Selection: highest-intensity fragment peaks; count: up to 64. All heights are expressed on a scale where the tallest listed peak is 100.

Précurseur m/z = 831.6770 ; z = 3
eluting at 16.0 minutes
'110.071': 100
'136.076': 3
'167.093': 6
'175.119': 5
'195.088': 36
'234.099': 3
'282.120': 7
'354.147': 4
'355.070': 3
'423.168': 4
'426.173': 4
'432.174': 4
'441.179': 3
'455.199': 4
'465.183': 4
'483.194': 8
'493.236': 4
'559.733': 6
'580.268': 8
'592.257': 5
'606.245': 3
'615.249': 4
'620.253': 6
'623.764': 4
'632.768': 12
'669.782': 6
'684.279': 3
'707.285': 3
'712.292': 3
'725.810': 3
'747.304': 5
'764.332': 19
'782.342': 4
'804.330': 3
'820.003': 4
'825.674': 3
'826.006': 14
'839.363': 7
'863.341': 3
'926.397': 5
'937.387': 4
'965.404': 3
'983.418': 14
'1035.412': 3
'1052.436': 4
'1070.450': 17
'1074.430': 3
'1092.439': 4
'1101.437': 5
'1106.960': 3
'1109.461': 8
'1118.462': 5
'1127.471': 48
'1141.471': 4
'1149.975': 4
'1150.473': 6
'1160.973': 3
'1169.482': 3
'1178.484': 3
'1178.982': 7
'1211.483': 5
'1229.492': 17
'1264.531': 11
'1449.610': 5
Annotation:
ion	m/z
y1 +R	175.12
y5	493.24
y6 +S	580.27
y7 +W[Oxidation]	782.34
y8 +G	839.36
y9 +S	926.40
y10 +G	983.42
y11 +S	1070.45
y12 +G	1127.47
y13 +H	1264.53
y13(2+)	632.77
y15 +GQ	1449.61
y19(2+)	937.39
y24(2+)	1149.98
y25(2+) +G	1178.48
b2 +HG	195.09
b3 +S	282.12
b5 +GS	426.17
b6 +G	483.19
b7 +H	620.25
b8 +S	707.29
b8(2+)	354.15
b10(2+) +SS	441.18
b12 +YG	1101.44
b13 +Q	1229.49
b13(2+)	615.25
b15(2+) +HG	712.29
y7-18	764.33
y10-18	965.40
y11-18	1052.44
y12-18	1109.46
y13-18(2+)	623.76
y25-18(2+)	1169.48
b6-18	465.18
b10-18	863.34
b10-18(2+)	432.17
b13-18	1211.48
b13-18(2+)	606.25
b22-18(2+)	1035.41
a2	167.09
a6	455.20
a7	592.26
precursor-18(3+)	825.67
precursor-17(3+)	826.01
Imm-H	110.07
Imm-Y	136.08
y24(2+) 13C	1150.47
y25(2+) 13C	1178.98
Suggested sequence: HGSGSGHSSSYGQHGSGSGW[Oxidation]SSSSGR 0.90
Formula: C98H141N37O41
Error: +0.2 ppm
Matched intensity: 89%

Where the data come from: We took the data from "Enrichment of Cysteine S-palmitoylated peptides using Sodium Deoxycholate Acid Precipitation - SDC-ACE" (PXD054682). The study covers Acyrthosiphon pisum and Mus musculus. Recorded for this sample: material: tissue membrane protein fraction (pooled TMT mix of six tissues); tmt channels: kidney, heart, brain, liver, brown adipose tissue, white adipose tissue (2 replicates each), tissue mixture; extract: SDC-ACE enriched de-palmitoylated peptides; method: TMTpro labelling, high pH RP fractionation, Orbitrap Exploris 480, HCD; fraction: high pH fraction 01. Enzyme: trypsin. Fragment ions were generated by HCD.